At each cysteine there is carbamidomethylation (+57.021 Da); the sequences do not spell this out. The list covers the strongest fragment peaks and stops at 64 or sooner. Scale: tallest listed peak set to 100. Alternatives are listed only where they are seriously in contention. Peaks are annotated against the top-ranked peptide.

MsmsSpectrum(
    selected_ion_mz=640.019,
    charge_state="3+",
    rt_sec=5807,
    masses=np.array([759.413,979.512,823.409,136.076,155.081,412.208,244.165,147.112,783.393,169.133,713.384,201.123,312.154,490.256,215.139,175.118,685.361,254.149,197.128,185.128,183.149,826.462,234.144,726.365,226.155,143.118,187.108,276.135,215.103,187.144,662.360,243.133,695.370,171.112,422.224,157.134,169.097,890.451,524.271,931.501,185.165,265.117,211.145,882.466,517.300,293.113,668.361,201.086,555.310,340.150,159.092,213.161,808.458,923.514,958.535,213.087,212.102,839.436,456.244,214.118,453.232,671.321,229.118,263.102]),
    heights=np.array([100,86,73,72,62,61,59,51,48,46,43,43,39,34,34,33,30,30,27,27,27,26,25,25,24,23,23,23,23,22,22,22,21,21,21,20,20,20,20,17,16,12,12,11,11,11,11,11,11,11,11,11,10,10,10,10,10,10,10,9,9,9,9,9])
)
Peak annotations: 147.112 y1+, 234.144 y2+, 312.154 int. PVD, 422.224 y4+, 456.244 int. NVEI, 490.256 y9++, 668.361 y6+, 695.370 b6-H2O+, 713.384 b6+, 783.393 y7+, 808.458 b7-H2O+, 826.462 b7+, 882.466 y8+, 979.512 y9+
Matches:
#1 EKNVEIILPVDFVTSSK, fairly confident
Chemical formula: C87H144N20O28
Calculated monoisotopic mass: 1917.0459 Da
Intensity explained: 26%
Bonds covered: 9 of 16
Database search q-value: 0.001
Taxon: Phaeocystis antarctica
Precursor neutral mass: 1917.035 Da
Stretches of unproven order: E1-I6, F12-V13, T14-S15

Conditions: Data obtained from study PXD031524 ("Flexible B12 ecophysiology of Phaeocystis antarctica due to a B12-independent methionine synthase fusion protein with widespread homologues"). Sample origin: Phaeocystis antarctica. Protease: trypsin. Mass spectrometer: Q Exactive.